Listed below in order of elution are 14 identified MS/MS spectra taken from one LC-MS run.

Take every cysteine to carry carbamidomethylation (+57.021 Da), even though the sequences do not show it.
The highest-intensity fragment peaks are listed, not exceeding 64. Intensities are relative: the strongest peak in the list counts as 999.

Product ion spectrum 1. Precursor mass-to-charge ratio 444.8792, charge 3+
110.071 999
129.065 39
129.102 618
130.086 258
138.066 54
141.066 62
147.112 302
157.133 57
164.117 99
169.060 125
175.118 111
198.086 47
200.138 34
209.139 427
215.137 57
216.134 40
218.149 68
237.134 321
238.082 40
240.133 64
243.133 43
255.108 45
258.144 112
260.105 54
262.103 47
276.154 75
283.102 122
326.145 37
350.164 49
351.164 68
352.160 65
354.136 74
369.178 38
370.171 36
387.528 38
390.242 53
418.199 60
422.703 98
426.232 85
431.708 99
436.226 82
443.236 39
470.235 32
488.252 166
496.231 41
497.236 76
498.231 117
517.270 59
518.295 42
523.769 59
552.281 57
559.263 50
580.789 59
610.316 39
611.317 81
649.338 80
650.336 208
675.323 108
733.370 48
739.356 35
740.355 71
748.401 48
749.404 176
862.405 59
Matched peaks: y1 at 175.118 | y3 at 418.199 | y4 at 517.270 | b4 at 559.263
Proposed peptide: CREIEQVNER (90%)
PTMs: only the fixed ones
Elemental formula: C52H89N19O20S
Intensity explained: 4%
Bond coverage: 4 of 9
Source protein: TCF3 fusion partner (TFPT, P0C1Z6)
Observed mass: 1331.616 Da
Stretches of unproven order: C1-I4, E5-Q6, N8-E9

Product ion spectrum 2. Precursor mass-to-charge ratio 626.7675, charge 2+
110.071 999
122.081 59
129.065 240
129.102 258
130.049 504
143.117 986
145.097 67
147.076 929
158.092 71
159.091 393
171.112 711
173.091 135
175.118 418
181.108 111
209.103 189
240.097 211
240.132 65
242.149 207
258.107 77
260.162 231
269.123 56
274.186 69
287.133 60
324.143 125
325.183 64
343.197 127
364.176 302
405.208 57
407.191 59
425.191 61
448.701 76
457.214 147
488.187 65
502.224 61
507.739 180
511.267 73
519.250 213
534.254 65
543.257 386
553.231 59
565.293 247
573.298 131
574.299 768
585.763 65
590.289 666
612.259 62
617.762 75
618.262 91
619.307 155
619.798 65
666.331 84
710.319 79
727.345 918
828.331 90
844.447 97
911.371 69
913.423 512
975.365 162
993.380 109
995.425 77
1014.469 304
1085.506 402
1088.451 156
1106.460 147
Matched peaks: y1-18 at 129.065 | y1-17 at 130.049 | y1 at 147.076 | b2-18 at 240.097 | y2-18 at 242.149 | b2 at 258.107 | y2 at 260.162 | y3-64 at 343.197 | y3 at 407.191 | b8-18^2 at 488.187 | b5-18 at 612.259 | prec-18^2 at 617.762 | prec-17^2 at 618.262 | b7-18 at 828.331 | b8-18 at 975.365 | b8 at 993.380 | y8 at 995.425 | b9-18 at 1088.451 | b9 at 1106.460
Proposed peptide: EQEKDSEM(+15.99)LQ (90%)
PTMs: oxidation on M8
Elemental formula: C49H81N13O23S
Intensity explained: 25%
Bond coverage: 4 of 9
Source protein: AT-rich interactive domain-containing protein 2 (ARID2, Q68CP9)
Observed mass: 1251.520 Da
Stretches of unproven order: E1-Q2, E3-E7

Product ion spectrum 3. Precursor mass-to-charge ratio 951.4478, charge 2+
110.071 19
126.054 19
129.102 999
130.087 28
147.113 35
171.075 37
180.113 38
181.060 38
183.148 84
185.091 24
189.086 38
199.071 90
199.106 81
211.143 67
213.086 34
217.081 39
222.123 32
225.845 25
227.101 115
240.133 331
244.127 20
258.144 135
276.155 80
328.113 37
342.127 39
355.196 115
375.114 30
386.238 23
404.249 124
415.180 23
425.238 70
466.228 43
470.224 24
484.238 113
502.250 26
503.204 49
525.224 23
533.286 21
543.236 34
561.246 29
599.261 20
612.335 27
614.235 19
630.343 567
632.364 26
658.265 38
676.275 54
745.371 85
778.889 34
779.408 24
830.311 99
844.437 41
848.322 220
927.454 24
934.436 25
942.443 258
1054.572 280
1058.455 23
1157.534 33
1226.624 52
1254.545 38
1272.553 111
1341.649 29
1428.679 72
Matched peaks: y1-18 at 129.102 | y1-17 at 130.087 | y1 at 147.113 | int(PI-28) at 183.148 | int(DP-28) at 185.091 | a2 at 189.086 | b2-18 at 199.071 | int(PE-28) at 199.106 | int(PI) at 211.143 | int(DP) at 213.086 | b2 at 217.081 | int(PE) at 227.101 | y2-18 at 258.144 | y2 at 276.155 | b3-18 at 328.113 | int(DPE) at 342.127 | int(PEK) at 355.196 | int(SDGD) at 375.114 | y3-18 at 386.238 | y3 at 404.249 | int(DPIV) at 425.238 | int(DPEK) at 470.224 | int(PEKE) at 484.238 | y4 at 533.286 | b5-18 at 543.236 | b5 at 561.246 | y5-18 at 612.335 | y5 at 630.343 | b6-18 at 658.265 | b6 at 676.275 | y6 at 745.371 | y14^2 at 778.889 | b8-18 at 830.311 | y7 at 844.437 | b8 at 848.322 | prec-18^2 at 942.443 | y9 at 1054.572 | b10 at 1058.455 | b11 at 1157.534 | y11 at 1226.624 | b12-18 at 1254.545 | b12 at 1272.553 | y12 at 1341.649 | y13 at 1428.679
Proposed peptide: ESEKSDGDPIVDPEKEK (99%)
PTMs: none
Elemental formula: C79H128N20O34
Intensity explained: 84%
Bond coverage: 13 of 16
Source protein: SWI/SNF complex subunit SMARCC2 (SMARCC2, Q8TAQ2)
Observed mass: 1900.881 Da
Stretches of unproven order: E1-S2, G7-D8, P9-I10

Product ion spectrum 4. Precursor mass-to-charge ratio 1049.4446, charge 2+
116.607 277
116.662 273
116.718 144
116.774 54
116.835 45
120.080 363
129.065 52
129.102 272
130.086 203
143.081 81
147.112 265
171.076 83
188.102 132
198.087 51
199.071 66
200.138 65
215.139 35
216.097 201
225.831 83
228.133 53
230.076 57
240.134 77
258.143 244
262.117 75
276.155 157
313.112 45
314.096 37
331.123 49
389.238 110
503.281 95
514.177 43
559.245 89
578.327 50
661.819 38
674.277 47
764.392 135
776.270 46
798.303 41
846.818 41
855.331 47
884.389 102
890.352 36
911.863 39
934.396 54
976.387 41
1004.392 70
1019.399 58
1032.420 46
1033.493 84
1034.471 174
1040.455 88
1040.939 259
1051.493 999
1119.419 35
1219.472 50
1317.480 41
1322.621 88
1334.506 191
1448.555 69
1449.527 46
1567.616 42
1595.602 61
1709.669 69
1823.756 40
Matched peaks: imm(F) at 120.080 | y1-18 at 129.102 | y1-17 at 130.086 | y1 at 147.112 | a2 at 188.102 | b2-18 at 198.087 | b2-17 at 199.071 | int(NL-28) at 200.138 | b2 at 216.097 | int(NL) at 228.133 | int(DN) at 230.076 | y2-18 at 258.143 | int(NF) at 262.117 | y2 at 276.155 | b3-18 at 313.112 | b3-17 at 314.096 | b3 at 331.123 | y3 at 389.238 | y4 at 503.281 | y11^2 at 661.819 | y6 at 764.392 | b7 at 776.270 | b14^2 at 798.303 | b15-17^2 at 846.818 | b15^2 at 855.331 | y15^2 at 884.389 | b17^2 at 976.387 | b9 at 1019.399 | prec-17^2 at 1040.939 | b11 at 1219.472 | b12-17 at 1317.480 | y11 at 1322.621 | b12 at 1334.506 | b13 at 1448.555 | a14 at 1567.616 | b14 at 1595.602 | b15 at 1709.669
Proposed peptide: NTDNSEDSRAEDNFNLEK (99%)
PTMs: none
Elemental formula: C83H128N26O38
Intensity explained: 56%
Bond coverage: 11 of 17
Source protein: Protein polybromo-1 (PBRM1, Q86U86)
Observed mass: 2096.875 Da
Stretches of unproven order: N1-T2, N4-D7, S8-R9, A10-E11

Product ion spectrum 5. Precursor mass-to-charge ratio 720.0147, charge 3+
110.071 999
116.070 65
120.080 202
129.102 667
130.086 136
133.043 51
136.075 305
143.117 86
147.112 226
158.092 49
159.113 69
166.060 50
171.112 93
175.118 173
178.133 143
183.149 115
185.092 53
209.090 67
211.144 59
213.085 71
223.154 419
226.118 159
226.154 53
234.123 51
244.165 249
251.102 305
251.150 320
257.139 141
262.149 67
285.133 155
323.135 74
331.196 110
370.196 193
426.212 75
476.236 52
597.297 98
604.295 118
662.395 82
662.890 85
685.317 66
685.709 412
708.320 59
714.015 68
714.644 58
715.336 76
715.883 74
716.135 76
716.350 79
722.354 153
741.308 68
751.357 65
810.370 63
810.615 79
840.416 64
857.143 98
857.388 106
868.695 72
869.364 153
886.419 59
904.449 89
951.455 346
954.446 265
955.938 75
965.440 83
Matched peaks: imm(H) at 110.071 | imm(F) at 120.080 | y1-18 at 129.102 | y1-17 at 130.086 | imm(C(cam)) at 133.043 | imm(Y) at 136.075 | y1 at 147.112 | int(PL-28) at 183.149 | int(SP) at 185.092 | int(PL) at 211.144 | a2 at 223.154 | y2-18 at 226.154 | y2 at 244.165 | int(SY) at 251.102 | b2 at 251.150 | int(HF-28) at 257.139 | int(HF) at 285.133 | y3 at 331.196 | b3-18 at 370.196 | y8^2 at 476.236 | y10^2 at 597.297 | b10^2 at 604.295 | prec-18^3 at 714.015 | b6 at 751.357 | y8 at 951.455 | y16^2 at 954.446 | b8 at 965.440
Proposed peptide: HIHFSEVDNKPLCSYSPK (90%)
PTMs: only the fixed ones
Elemental formula: C96H144N26O29S
Intensity explained: 63%
Bond coverage: 7 of 17
Source protein: INO80 complex subunit D (INO80D, Q53TQ3)
Observed mass: 2157.022 Da
Stretches of unproven order: H1-I2, H3-E6, V7-D8, N9-K10, P11-Y15

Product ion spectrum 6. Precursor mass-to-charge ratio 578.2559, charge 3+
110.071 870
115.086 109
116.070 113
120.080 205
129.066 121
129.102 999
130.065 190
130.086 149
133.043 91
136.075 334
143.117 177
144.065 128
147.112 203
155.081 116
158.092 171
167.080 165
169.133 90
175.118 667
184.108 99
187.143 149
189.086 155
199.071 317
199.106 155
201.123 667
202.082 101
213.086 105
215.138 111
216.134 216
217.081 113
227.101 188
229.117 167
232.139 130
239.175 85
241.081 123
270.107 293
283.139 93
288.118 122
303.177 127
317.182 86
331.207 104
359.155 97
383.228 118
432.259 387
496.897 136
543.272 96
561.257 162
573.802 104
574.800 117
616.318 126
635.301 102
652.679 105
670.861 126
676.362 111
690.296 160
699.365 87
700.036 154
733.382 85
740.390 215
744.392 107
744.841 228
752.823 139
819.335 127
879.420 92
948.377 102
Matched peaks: y1-17 at 158.092 | y1 at 175.118 | a2 at 201.123 | int(SGG) at 202.082 | b2 at 229.117 | y2 at 303.177 | b6 at 543.272 | y4 at 561.257 | y5 at 690.296 | y14^2 at 752.823 | y6 at 819.335 | y7 at 948.377
Proposed peptide: DLSGGLGGQEEEEEQR (99%)
PTMs: none
Elemental formula: C68H109N21O32
Intensity explained: 23%
Bond coverage: 8 of 15
Source protein: INO80 complex subunit B (INO80B, Q9C086)
Observed mass: 1731.746 Da
Stretches of unproven order: D1-L2, S3-L6, G7-Q9

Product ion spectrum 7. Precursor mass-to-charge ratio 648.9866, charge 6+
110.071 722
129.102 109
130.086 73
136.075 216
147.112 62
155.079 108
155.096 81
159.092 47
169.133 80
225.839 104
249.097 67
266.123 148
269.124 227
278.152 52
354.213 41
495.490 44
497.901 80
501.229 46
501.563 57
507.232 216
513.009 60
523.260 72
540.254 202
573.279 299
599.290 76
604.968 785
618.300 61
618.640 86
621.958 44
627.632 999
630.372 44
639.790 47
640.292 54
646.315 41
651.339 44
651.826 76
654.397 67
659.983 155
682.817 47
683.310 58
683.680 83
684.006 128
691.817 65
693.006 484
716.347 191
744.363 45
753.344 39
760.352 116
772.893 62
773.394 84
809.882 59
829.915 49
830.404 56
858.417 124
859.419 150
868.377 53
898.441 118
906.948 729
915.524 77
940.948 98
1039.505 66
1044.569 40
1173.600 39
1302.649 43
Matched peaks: imm(H) at 110.071 | y1-18 at 129.102 | y1-17 at 130.086 | imm(Y) at 136.075 | y1 at 147.112 | imm(W) at 159.092 | b2-17 at 249.097 | b2 at 266.123 | int(PGN) at 269.124 | y2 at 278.152 | b14^3 at 507.232 | b5 at 523.260 | b15^3 at 540.254 | b16^3 at 573.279 | y15^3 at 604.968 | b17^3 at 627.632 | y5 at 630.372 | b12-17^2 at 639.790 | int(PGNLEE) at 640.292 | y10^2 at 651.826 | b18^3 at 659.983 | b13-18^2 at 682.817 | b13-17^2 at 683.310 | b13^2 at 691.817 | b19^3 at 693.006 | y11^2 at 716.347 | b21^3 at 744.363 | b7 at 753.344 | b14^2 at 760.352 | y12^2 at 772.893 | y12^2 M+1 at 773.394 | b15^2 at 809.882 | y13^2 at 829.915 | y14^2 at 858.417 | b16^2 at 859.419 | b8 at 868.377 | y15-17^2 at 898.441 | y15^2 at 906.948 | y7 at 915.524 | b17^2 at 940.948 | y8 at 1044.569 | y9 at 1173.600 | y10 at 1302.649
Proposed peptide: HQGTVTEDKNNASHVVYPVPGNLEEEEWVRPVMK (99%)
PTMs: none
Elemental formula: C170H262N48O55S
Intensity explained: 84%
Bond coverage: 22 of 33
Source protein: SWI/SNF complex subunit SMARCC2 (SMARCC2, Q8TAQ2)
Observed mass: 3887.876 Da
Stretches of unproven order: H1-Q2, G3-V5, T6-E7, K9-S13, W28-V29, R30-V32

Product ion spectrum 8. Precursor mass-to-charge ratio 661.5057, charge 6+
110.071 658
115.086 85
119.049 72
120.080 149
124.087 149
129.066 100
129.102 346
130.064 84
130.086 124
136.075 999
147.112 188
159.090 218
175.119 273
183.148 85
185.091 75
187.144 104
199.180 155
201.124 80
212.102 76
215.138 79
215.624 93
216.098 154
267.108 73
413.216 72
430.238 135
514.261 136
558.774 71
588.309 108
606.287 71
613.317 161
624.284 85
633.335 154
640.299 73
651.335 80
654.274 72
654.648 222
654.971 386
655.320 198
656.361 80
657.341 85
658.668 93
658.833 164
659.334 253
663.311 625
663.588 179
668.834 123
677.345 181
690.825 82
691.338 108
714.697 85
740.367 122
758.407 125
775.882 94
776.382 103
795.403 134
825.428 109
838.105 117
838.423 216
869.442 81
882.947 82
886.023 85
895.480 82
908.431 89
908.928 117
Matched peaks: imm(H) at 110.071 | y1 at 175.119 | a2 at 199.180 | y4^2 at 215.624 | y4-17 at 413.216 | y4 at 430.238 | b10^2 at 558.774 | y6 at 588.309 | y12^2 at 613.317 | prec-17^6 at 658.668 | prec-17^6 M+1 at 658.833 | y13-17^2 at 668.834 | y13^2 at 677.345 | b19^3 at 714.697 | y8 at 758.407 | b21^3 at 795.403 | y9 at 895.480
Proposed peptide: LIEHPSSSHQMLSEIRPQAIEQVQTQTHVASAPASR (90%)
PTMs: none
Elemental formula: C168H275N53O56S
Intensity explained: 27%
Bond coverage: 10 of 35
Source protein: AT-rich interactive domain-containing protein 2 (ARID2, Q68CP9)
Observed mass: 3962.991 Da
Stretches of unproven order: L1-Q10, M11-A19, I20-E21, Q22-V23, T25-T27, V29-A30, S31-A32, P33-S35

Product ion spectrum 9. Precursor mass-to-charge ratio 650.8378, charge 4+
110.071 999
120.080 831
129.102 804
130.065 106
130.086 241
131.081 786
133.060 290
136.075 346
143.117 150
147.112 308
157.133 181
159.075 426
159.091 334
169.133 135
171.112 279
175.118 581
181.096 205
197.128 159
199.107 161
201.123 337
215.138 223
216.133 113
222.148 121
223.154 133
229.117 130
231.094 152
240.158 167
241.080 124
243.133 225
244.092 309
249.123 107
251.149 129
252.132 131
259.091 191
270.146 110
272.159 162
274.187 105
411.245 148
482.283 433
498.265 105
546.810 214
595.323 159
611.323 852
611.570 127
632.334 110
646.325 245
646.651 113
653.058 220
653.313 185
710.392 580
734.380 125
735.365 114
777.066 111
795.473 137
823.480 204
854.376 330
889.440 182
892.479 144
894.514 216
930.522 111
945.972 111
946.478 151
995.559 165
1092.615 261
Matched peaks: imm(H) at 110.071 | imm(F) at 120.080 | a2 at 131.081 | b2 at 159.075 | int(VP-28) at 169.133 | int(PT-28) at 171.112 | y1 at 175.118 | int(PT-18) at 181.096 | int(VP) at 197.128 | int(PT) at 199.107 | int(EV-28) at 201.123 | int(LE-28) at 215.138 | int(SK) at 216.133 | int(EV) at 229.117 | int(EE-28) at 231.094 | int(EE-18) at 241.080 | int(LE) at 243.133 | int(PTA-18) at 252.132 | int(EE) at 259.091 | int(PTA) at 270.146 | b3 at 272.159 | y2 at 274.187 | y3 at 411.245 | y4 at 482.283 | y10^2 at 546.810 | y5 at 611.323 | y6 at 710.392 | y20^3 at 777.066 | y7 at 823.480 | b16^2 at 889.440 | y8 at 894.514 | b17^2 at 945.972 | b17^2 M+1 at 946.478 | y9 at 995.559 | y10 at 1092.615
Proposed peptide: SALEEFSKMKEEVPTALVEAHVR (99%)
PTMs: none
Elemental formula: C114H186N30O37S
Intensity explained: 63%
Bond coverage: 12 of 22
Source protein: SWI/SNF complex subunit SMARCC2 (SMARCC2, Q8TAQ2)
Observed mass: 2599.322 Da
Stretches of unproven order: S1-A2, E4-V13

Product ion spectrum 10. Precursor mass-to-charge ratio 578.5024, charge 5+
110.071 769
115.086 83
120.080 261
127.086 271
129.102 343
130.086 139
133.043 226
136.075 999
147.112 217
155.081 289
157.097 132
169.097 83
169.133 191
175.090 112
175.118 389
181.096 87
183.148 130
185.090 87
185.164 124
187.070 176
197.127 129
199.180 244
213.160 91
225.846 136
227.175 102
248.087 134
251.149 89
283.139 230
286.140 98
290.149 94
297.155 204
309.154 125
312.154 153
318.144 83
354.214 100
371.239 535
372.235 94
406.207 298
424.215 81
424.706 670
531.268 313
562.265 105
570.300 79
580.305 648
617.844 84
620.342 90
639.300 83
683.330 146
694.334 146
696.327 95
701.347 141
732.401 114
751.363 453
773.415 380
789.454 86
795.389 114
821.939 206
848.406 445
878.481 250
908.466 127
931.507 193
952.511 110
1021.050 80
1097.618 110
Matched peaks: imm(H) at 110.071 | int(PG-28) at 127.086 | int(VG-28) at 129.102 | imm(C(cam)) at 133.043 | imm(Y) at 136.075 | int(PG) at 155.081 | int(VG) at 157.097 | int(PV-28) at 169.133 | y1 at 175.118 | int(IV-28) at 185.164 | int(GE) at 187.070 | int(PV) at 197.127 | int(LL-28) at 199.180 | int(IV) at 213.160 | int(LL) at 227.175 | int(LH) at 251.149 | int(VGE) at 286.140 | int(PVD) at 312.154 | int(PGY) at 318.144 | y3-17 at 354.214 | y3 at 371.239 | y7^2 at 424.706 | y4 at 531.268 | b12^2 at 617.844 | b7-18 at 683.330 | y5 at 694.334 | b7 at 701.347 | b22^3 at 732.401 | y6 at 751.363 | b15^2 at 773.415 | b16^2 at 821.939 | y7 at 848.406 | b17^2 at 878.481 | b20^2 at 1021.050 | b11 at 1097.618
Proposed peptide: KPDGTTTLGLLHPVDPIVGEPGYCPVR (90%)
PTMs: only the fixed ones
Elemental formula: C129H206N34O39S
Intensity explained: 68%
Bond coverage: 12 of 26
Source protein: Bromodomain-containing protein 7 (BRD7, Q9NPI1)
Observed mass: 2887.476 Da
Stretches of unproven order: K1-T7, L8-L11, P13-D15, V18-E20, P25-V26

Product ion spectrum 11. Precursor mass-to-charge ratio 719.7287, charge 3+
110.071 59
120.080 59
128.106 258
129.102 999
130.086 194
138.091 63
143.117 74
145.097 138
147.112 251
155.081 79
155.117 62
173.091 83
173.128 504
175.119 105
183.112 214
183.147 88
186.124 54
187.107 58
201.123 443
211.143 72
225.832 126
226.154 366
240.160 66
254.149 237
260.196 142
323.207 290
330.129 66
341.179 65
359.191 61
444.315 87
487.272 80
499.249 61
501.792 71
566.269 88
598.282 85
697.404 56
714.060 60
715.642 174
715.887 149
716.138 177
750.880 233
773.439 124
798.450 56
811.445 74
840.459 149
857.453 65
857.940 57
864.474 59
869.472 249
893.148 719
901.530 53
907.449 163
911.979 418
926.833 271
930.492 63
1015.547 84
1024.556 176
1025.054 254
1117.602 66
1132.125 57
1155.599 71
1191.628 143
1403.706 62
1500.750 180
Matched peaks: y1-18 at 129.102 | y1-17 at 130.086 | y1 at 147.112 | b2 at 186.124 | y2 at 260.196 | y4 at 444.315 | b5 at 487.272 | y9^2 at 501.792 | b7 at 697.404 | prec-17^3 at 714.060 | y7 at 773.439 | b8 at 798.450 | y16^2 at 864.474 | y8 at 901.530 | y10 at 1117.602 | b11 at 1155.599
Proposed peptide: KGLMGPLTELDTKDVDALLK (90%)
PTMs: none
Elemental formula: C95H165N23O31S
Intensity explained: 24%
Bond coverage: 12 of 19
Source protein: Transcriptional adapter 3 (TADA3, O75528)
Observed mass: 2156.164 Da
Stretches of unproven order: K1-G2, L3-M4, P6-L7, E9-L10, D14-D16, A17-L18

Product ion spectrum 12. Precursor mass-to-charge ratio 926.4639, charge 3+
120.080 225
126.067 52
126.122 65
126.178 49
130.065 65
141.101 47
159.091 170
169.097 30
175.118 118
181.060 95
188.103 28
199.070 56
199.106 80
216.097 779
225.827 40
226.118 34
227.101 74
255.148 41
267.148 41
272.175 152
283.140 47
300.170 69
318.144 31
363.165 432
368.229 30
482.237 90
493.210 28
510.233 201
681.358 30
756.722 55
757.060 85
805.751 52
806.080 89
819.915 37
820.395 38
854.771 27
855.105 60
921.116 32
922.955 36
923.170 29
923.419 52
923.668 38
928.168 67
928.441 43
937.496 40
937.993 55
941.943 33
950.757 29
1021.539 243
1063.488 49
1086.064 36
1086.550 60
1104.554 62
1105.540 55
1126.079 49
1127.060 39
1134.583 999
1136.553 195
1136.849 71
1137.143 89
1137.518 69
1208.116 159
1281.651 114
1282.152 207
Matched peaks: imm(F) at 120.080 | int(PA-28) at 141.101 | imm(W) at 159.091 | int(PA) at 169.097 | y1 at 175.118 | a2 at 188.103 | b2-17 at 199.070 | int(PE-28) at 199.106 | b2 at 216.097 | int(PQ) at 226.118 | int(PE) at 227.101 | int(LW-28) at 272.175 | int(PAGG) at 283.140 | int(LW) at 300.170 | b3 at 363.165 | a4 at 482.237 | b4-17 at 493.210 | b4 at 510.233 | y21^3 at 805.751 | y21^3 M+1 at 806.080 | y22^3 at 854.771 | y22^3 M+1 at 855.105 | y16^2 at 937.496 | y16^2 M+1 at 937.993 | y18^2 at 1021.539 | y19^2 at 1086.064 | y9-18 at 1086.550 | y9 at 1104.554 | y20-17^2 at 1126.079 | y20^2 at 1134.583 | y21^2 at 1208.116 | y22^2 at 1281.651 | y22^2 M+1 at 1282.152
Proposed peptide: SQFFPEPAGGLWSIRPQNGWSFIR (90%)
PTMs: none
Elemental formula: C131H185N35O33
Intensity explained: 75%
Bond coverage: 8 of 23
Source protein: Chromatin-remodeling ATPase INO80 (INO80, Q9ULG1)
Observed mass: 2776.370 Da
Stretches of unproven order: S1-Q2, P7-A8, G9-R15, P16-I23

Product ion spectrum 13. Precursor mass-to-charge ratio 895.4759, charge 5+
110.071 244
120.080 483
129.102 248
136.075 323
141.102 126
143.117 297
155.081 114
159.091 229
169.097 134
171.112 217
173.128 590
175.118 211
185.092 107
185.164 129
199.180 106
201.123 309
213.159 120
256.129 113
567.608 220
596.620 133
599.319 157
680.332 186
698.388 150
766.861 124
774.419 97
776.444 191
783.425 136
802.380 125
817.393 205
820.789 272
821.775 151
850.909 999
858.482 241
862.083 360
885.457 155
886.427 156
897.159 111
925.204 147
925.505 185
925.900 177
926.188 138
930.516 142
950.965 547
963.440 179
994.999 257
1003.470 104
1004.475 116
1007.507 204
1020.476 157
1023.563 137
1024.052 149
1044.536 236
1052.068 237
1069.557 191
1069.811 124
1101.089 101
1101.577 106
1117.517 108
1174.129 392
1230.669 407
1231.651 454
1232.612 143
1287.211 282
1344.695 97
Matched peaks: imm(H) at 110.071 | imm(F) at 120.080 | int(PA-28) at 141.102 | int(GP) at 155.081 | imm(W) at 159.091 | int(PA) at 169.097 | a2 at 173.128 | y1 at 175.118 | int(SP) at 185.092 | b2 at 201.123 | int(SPA) at 256.129 | y14^3 at 567.608 | y15^3 at 596.620 | y5 at 680.332 | y12^2 at 766.861 | y13^2 at 802.380 | y6 at 817.393 | b22^3 at 820.789 | y14^2 at 850.909 | b23^3 at 858.482 | b17^2 at 930.516 | y16^2 at 950.965 | y7 at 1003.470 | y7 M+1 at 1004.475 | y17^2 at 1007.507 | b18^2 at 1023.563 | b19^2 at 1052.068 | y8 at 1117.517 | b21^2 at 1174.129 | b22^2 at 1230.669 | b23^2 at 1287.211
Proposed peptide: TVQSIALLAHLAERENIWGPFLIISPASTLNNWHQEFTR (90%)
PTMs: none
Elemental formula: C205H314N56O57
Intensity explained: 57%
Bond coverage: 16 of 38
Source protein: Chromatin-remodeling ATPase INO80 (INO80, Q9ULG1)
Observed mass: 4472.343 Da
Stretches of unproven order: T1-V2, Q3-I17, P20-F21, S28-N31, Q35-T38

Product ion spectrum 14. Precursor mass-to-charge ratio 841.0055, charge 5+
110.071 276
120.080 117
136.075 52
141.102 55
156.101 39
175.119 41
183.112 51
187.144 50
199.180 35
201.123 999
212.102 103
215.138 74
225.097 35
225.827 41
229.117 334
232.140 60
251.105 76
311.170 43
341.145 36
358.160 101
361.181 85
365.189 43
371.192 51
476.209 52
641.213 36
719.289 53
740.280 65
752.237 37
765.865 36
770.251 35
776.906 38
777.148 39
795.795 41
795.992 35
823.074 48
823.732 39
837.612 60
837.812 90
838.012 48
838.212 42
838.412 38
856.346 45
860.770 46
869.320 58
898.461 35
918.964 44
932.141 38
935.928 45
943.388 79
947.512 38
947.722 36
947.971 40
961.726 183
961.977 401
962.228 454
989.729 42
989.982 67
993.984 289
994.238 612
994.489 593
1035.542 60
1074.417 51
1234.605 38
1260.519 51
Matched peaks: imm(H) at 110.071 | imm(F) at 120.080 | y1 at 175.119 | a2 at 201.123 | b2 at 229.117 | y2 at 232.140 | int(VPN) at 311.170 | b3 at 358.160 | y3 at 361.181 | int(IHN) at 365.189 | int(IQE) at 371.192 | y4 at 476.209 | y6 at 719.289 | y21^3 at 823.074 | prec-17^5 at 837.612 | prec-17^5 M+1 at 837.812 | prec-17^5 M+2 at 838.012 | prec-17^5 M+3 at 838.212 | y7 at 856.346 | y22^3 at 860.770 | y23^3 at 898.461 | y24^3 at 932.141 | y16^2 at 935.928 | y8 at 943.388 | y27^3 at 1035.542 | y9 at 1074.417 | b22^2 at 1234.605 | y11 at 1260.519
Proposed peptide: DLEGDEDSHVPNVTLLIQELIHNLFVSVMSHQDDEGR (99%)
PTMs: none
Elemental formula: C180H282N50O64S
Intensity explained: 43%
Bond coverage: 18 of 36
Source protein: Protein polybromo-1 (PBRM1, Q86U86)
Observed mass: 4199.991 Da
Stretches of unproven order: D1-L2, G4-V10, P11-V13, I17-I21, N23-V26, S27-V28, Q32-D33

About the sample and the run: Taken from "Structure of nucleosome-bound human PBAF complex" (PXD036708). Organism(s): Homo sapiens. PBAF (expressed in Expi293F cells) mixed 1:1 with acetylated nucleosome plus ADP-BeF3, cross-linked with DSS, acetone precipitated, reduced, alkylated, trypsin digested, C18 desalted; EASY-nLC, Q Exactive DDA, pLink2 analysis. Sample details: strain: Expi293F; material: purified recombinant PBAF complex bound to acetylated nucleosome; treatment: DSS cross-linking with ADP-BeF3. The proteins underwent trypsin digestion. Spectra were recorded on Q Exactive using HCD fragmentation.